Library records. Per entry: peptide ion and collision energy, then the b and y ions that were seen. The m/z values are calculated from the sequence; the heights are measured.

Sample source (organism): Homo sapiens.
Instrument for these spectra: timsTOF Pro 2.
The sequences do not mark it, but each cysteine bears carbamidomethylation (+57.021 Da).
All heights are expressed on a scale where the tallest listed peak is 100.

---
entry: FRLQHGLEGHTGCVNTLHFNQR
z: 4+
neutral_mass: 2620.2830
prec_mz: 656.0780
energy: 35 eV
mz_array: [351.178, 426.746, 515.265, 519.778, 545.319, 564.289, 673.325, 701.348, 739.400, 792.378, 814.432, 820.889, 852.484, 885.410, 960.979, 981.526, 1029.508, 1029.522, 1038.548]
intensity_array: [100, 43, 57, 35, 25, 67, 35, 21, 18, 40, 36, 57, 23, 24, 41, 28, 31, 38, 24]
label: ["y5(2+)", "b7(2+)", "y8(2+)", "b9(2+)", "b4", "y4", "y11(2+)", "y5", "b6", "y13(2+)", "y6", "y14(2+)", "b7", "y15(2+)", "b17(2+)", "b8", "b18(2+)", "y8", "b9"]

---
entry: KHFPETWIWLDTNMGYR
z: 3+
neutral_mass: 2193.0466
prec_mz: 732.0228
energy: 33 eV
mz_array: [520.272, 669.853, 740.373, 741.335, 777.891, 856.362, 969.446, 1033.483, 1039.536, 1155.525]
intensity_array: [56, 78, 67, 44, 82, 77, 19, 100, 42, 43]
label: ["b8(2+)", "b10(2+)", "b6", "y6", "b12(2+)", "y7", "y8", "y16(2+)", "b8", "y9"]

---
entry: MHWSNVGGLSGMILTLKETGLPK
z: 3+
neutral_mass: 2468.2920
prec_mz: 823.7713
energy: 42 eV
mz_array: [269.107, 414.271, 455.186, 515.319, 644.361, 656.261, 755.329, 772.456, 812.351, 857.992, 885.540, 964.548, 986.588, 1069.488, 1099.672, 1101.104, 1169.633, 1257.550, 1400.818, 1584.766]
intensity_array: [91, 65, 65, 50, 41, 78, 44, 46, 59, 58, 100, 83, 49, 22, 20, 50, 55, 54, 66, 77]
label: ["b2", "y4", "b3", "y5", "y6", "b5", "b6", "y7", "b7", "y17(2+)", "y8", "y19(2+)", "y9", "b10", "y10", "y21(2+)", "y22(2+)", "b12", "y13", "b15"]

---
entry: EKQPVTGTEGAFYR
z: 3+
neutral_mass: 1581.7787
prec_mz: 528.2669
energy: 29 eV
mz_array: [483.256, 556.288, 613.309, 740.394, 742.352, 843.400, 900.421, 1001.469]
intensity_array: [100, 63, 54, 69, 37, 49, 66, 33]
label: ["b4", "y4", "y5", "b7", "y6", "y7", "y8", "y9"]

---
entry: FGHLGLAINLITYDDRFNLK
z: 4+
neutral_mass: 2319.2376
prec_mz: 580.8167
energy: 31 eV
mz_array: [342.156, 512.262, 586.291, 625.346, 642.833, 696.383, 699.375, 756.396, 809.467, 907.463, 923.510, 1036.594, 1070.526, 1171.574]
intensity_array: [41, 23, 82, 17, 92, 80, 100, 75, 39, 48, 43, 64, 17, 29]
label: ["b3", "b5", "y9(2+)", "b6", "y10(2+)", "b7", "y11(2+)", "y12(2+)", "b8", "y7", "b9", "b10", "y8", "y9"]